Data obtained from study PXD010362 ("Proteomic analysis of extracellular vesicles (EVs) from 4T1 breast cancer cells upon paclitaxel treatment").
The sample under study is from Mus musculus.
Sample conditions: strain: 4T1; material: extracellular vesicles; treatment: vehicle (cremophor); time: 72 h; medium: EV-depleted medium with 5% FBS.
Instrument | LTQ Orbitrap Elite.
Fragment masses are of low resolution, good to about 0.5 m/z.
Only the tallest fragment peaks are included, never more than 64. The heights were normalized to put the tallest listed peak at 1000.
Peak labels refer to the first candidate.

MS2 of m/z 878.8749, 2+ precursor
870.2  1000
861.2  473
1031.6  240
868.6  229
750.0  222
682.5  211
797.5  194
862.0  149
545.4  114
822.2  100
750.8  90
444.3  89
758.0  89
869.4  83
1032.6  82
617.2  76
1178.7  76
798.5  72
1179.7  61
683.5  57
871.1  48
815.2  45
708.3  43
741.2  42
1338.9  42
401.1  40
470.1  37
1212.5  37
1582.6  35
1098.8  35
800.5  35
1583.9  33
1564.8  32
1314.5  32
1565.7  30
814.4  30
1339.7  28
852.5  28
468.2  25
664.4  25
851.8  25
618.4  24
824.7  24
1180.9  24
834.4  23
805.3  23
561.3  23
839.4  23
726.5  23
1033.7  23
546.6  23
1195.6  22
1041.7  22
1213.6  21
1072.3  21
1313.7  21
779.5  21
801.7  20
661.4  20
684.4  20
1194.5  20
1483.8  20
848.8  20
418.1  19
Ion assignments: 444.3: y4+ | 545.4: y5+ | 682.5: y6+ | 797.5: y7+ | 868.6: y8+ | 1031.6: y9+ | 1178.7: y10+ | 750.0: y12++ | 1212.5: b9+ | 1313.7: b10+ | 1483.8: b12+ | 1582.6: b13+ | 664.4: y6-H2O+ | 779.5: y7-H2O+ | 401.1: b3-H2O+ | 561.3: b4-H2O+ | 708.3: b5-H2O+ | 1194.5: b9-H2O+ | 1564.8: b13-H2O+ | 870.2: precursor-H2O++ | 683.5: y6+ M+1 | 798.5: y7+ M+1 | 869.4: y8+ M+1 | 1032.6: y9+ M+1 | 1179.7: y10+ M+1 | 1213.6: b9+ M+1 | 1565.7: b13-H2O+ M+1
ID: EEC[Carbamidomethyl]C[Carbamidomethyl]FYADHTGLVR (99%)
Modifications: carbamidomethylation on C3 and carbamidomethylation on C4
Explained intensity: 63%
Cleavages seen: 10 of 13
Protein's organism: Mus musculus